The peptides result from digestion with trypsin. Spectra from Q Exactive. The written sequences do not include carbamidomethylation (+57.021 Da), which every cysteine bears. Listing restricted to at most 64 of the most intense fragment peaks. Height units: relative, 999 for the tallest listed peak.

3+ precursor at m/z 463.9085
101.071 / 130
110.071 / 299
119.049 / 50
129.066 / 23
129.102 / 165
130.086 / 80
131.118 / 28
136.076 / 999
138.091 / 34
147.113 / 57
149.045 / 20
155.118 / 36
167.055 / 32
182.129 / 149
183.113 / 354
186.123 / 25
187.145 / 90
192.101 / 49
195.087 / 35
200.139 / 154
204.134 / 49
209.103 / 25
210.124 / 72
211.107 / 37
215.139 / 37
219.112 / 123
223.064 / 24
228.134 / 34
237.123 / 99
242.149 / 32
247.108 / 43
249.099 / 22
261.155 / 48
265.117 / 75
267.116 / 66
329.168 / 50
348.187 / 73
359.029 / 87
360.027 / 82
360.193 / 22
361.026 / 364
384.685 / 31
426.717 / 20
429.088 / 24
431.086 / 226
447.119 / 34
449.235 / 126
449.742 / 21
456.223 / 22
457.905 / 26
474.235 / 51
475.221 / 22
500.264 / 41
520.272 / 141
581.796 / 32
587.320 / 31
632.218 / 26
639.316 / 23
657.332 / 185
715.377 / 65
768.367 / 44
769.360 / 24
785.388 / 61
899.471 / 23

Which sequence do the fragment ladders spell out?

Precursor m/z 463.9085 at 3+ works out to 1388.704 Da neutral mass.

y-ion series, C-terminus onward, starting at 19.018 (water plus a proton):
y1 147.113: +128.095 = K
y2 204.134: +57.021 = G
y3 261.155: +57.021 = G
y4 348.187: +87.032 = S
y5 449.235: +101.048 = T
y6 520.272: +71.037 = A
y7 657.332: +137.060 = H
y8 785.388: +128.056 = Q
Taking the last y ion from MH+ leaves 604.32 = unidentified residues

Sequence with mass gaps: [604.32 Da]QHATSGGK.

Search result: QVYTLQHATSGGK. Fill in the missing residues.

604.32 Da is QVYTL, whose residues add up to 604.322.
The peptide's calculated mass is 1388.705 Da.

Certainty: 99%
Identified fragments: 101.071 -> a1; 110.071 -> immonium H; 129.102 -> y1-H2O; 130.086 -> y1-NH3; 136.076 -> immonium Y; 147.113 -> y1; 186.123 -> y2-H2O; 187.145 -> TL-CO internal; 200.139 -> a2; 204.134 -> y2; 209.103 -> HA internal; 210.124 -> b2-H2O; 211.107 -> b2-NH3; 215.139 -> TL internal; 228.134 -> b2; 237.123 -> YT-CO internal; 242.149 -> LQ internal; 247.108 -> YT-H2O internal; 261.155 -> y3; 265.117 -> YT internal; 329.168 -> y7 2+; 348.187 -> y4; 384.685 -> y8-NH3 2+; 426.717 -> b7-H2O 2+; 449.235 -> y5; 449.742 -> y9 2+; 457.905 -> p-H2O 3+; 474.235 -> b4-H2O; 475.221 -> b4-NH3; 500.264 -> y10 2+; 520.272 -> y6; 581.796 -> y11 2+; 587.320 -> b5-H2O; 639.316 -> y7-H2O; 657.332 -> y7; 715.377 -> b6-H2O; 768.367 -> y8-NH3; 785.388 -> y8